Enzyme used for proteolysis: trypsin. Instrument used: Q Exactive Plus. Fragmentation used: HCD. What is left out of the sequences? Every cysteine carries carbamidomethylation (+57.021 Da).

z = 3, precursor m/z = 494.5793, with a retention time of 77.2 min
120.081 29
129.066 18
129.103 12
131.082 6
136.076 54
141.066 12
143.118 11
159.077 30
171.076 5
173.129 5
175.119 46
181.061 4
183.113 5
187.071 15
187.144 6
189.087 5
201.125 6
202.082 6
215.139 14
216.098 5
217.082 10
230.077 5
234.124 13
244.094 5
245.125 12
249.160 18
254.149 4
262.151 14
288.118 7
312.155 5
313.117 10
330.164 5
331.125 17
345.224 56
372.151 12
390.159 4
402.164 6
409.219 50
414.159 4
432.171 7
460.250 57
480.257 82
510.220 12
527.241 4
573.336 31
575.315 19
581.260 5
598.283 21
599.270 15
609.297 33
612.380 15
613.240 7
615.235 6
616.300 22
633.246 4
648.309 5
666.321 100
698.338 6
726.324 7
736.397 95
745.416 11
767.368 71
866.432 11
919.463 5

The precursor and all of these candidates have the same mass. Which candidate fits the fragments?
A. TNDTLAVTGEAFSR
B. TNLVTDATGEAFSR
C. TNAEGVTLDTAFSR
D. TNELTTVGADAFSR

(A)
Count of matched b and y ions: 11 for A, 8 for B, 5 for C and 6 for D.

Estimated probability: 99%
Peak annotations: [(666.321, "y6"), (480.257, "y4"), (767.368, "y7"), (409.219, "y3"), (175.119, "y1"), (609.297, "y5"), (159.077, "internal-TG"), (120.081, "Imm-F"), (598.283, "b6-18"), (331.125, "b3"), (599.270, "b6-17"), (187.071, "internal-GE"), (215.139, "internal-TL"), (262.151, "y2"), (141.066, "internal-TG-18"), (245.125, "y2-17"), (866.432, "y8"), (313.117, "b3-18"), (217.082, "internal-DT"), (288.118, "internal-TGE"), (432.171, "b4"), (201.125, "internal-VT"), (187.144, "internal-TL-28"), (698.338, "b7-17"), (202.082, "internal-ND-28"), (131.082, "internal-TG-28"), (216.098, "b2"), (189.087, "internal-DT-28"), (183.113, "internal-VT-18"), (230.077, "internal-ND"), (919.463, "y9-18"), (648.309, "y6-18"), (312.155, "internal-DTL-18"), (173.129, "internal-VT-28"), (330.164, "internal-DTL"), (414.159, "b4-18"), (527.241, "b5-18")]
Probable second peptide in the scan: GADTSNSIYIDGIR, 3+, precursor 494.58. Ions: b2 129.066, b3 244.094, y3 345.224, y4 460.250, y5 573.336, b7 633.246, y6 736.397